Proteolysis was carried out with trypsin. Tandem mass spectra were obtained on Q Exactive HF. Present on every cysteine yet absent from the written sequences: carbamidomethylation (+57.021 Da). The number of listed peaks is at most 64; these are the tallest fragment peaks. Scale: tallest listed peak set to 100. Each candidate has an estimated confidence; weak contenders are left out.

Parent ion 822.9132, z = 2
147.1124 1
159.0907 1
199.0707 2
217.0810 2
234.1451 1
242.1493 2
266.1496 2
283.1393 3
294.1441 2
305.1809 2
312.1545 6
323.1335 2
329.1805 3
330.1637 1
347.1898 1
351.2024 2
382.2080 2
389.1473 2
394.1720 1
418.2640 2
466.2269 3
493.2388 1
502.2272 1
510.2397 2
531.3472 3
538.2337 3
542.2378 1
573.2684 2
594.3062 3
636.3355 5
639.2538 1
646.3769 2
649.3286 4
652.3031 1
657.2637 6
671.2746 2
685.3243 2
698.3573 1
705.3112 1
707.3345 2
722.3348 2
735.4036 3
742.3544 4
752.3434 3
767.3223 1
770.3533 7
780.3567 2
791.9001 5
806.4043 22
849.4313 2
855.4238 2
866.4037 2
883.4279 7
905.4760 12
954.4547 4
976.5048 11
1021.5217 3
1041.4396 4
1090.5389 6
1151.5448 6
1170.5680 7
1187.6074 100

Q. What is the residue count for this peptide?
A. Length: 15 residues.

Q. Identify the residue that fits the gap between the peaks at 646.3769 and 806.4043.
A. The step is 160.0274; cysteine (C) with carbamidomethylation has residue mass 160.0306 and matches it.

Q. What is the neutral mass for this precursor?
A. The calculation (m/z − 1.00728) × 2 returns 1643.812 Da.

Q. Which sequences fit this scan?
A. ESLQPNAVCDLLASK (confident, 99%)

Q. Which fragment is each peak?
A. 1187.6074 (y11); 806.4043 (y7); 905.4760 (y8); 976.5048 (y9); 1170.5680 (y11-NH3); 312.1545 (b3-H2O); 1090.5389 (y10); 657.2637 (int. PNAVCD); 649.3286 (y12-H2O²⁺); 531.3472 (y5); 329.1805 (int. SLQ); 283.1393 (int. PNA); 594.3062 (y11²⁺); 242.1493 (int. LQ); 382.2080 (int. PNAV); 646.3769 (y6); 722.3348 (b7-H2O); 199.0707 (b2-H2O); 217.0810 (b2); 418.2640 (y4); 389.1473 (int. CDL); 305.1809 (y3); 542.2378 (int. PNAVC); 234.1451 (y2); 502.2272 (int. CDLL); 330.1637 (b3); 147.1124 (y1)

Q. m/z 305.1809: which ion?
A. The peak at m/z 305.1809 is the ion y3, which here means the last 3 residues (ASK), charge 1+.

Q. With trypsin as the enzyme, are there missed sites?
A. No.